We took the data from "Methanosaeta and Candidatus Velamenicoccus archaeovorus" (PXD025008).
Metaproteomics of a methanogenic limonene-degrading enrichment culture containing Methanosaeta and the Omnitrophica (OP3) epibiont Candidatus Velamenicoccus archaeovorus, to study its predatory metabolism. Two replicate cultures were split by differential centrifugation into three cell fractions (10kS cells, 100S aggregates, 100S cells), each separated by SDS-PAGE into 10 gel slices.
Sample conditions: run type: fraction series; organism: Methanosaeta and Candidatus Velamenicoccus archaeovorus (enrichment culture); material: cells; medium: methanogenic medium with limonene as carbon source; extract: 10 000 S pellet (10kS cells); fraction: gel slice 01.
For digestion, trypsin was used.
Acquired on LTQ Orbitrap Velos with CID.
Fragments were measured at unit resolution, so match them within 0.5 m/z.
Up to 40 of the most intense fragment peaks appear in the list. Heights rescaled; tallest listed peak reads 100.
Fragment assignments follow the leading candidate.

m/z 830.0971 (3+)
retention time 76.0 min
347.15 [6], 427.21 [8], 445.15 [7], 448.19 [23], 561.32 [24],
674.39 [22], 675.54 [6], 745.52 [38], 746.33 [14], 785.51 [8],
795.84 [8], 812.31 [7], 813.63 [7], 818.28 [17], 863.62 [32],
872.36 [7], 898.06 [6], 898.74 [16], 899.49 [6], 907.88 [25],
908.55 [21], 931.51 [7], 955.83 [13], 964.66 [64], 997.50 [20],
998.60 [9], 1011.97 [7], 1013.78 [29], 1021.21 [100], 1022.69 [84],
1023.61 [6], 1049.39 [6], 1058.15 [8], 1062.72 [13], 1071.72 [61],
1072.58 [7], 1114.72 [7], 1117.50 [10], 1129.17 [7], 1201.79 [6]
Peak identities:
- 347.15: y3
- 448.19: y4
- 561.32: y5
- 674.39: y6
- 745.52: y7
- 931.51: y9
- 1117.50: y11
- 795.84: y16++
- 1022.69: y21++
- 1058.15: y22++
- 1114.72: y23++
- 445.15: b4
- 785.51: b8
- 997.50: b10
- 1201.79: b12
- 872.36: b18++
- 907.88: b19++
- 964.66: b20++
- 1021.21: b21++
- 1071.72: b22++
- 1129.17: b23++
- 1013.78: y21-H2O++
- 427.21: b4-H2O
- 863.62: b18-H2O++
- 955.83: b20-H2O++
- 1011.97: b21-H2O++
- 1062.72: b22-H2O++
- 675.54: y6 13C
- 998.60: b10 13C
Candidate sequences:
  EMLAPTAAIVGM(ox)GLADSVALITDGR	near certain
Modifications: oxidation on M12; Elemental formula: C106H182N28O36S2; Calculated mass: 2487.2713 Da; Precursor mass error: -0.7 ppm; Share of listed intensity explained: 85%; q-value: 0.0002; Observed mass: 2487.269 Da; Order not fixed by the main ion series: E1-M2, P5-A8, G11-M12, G13-L14, A15-D16, S17-V18, G24-R25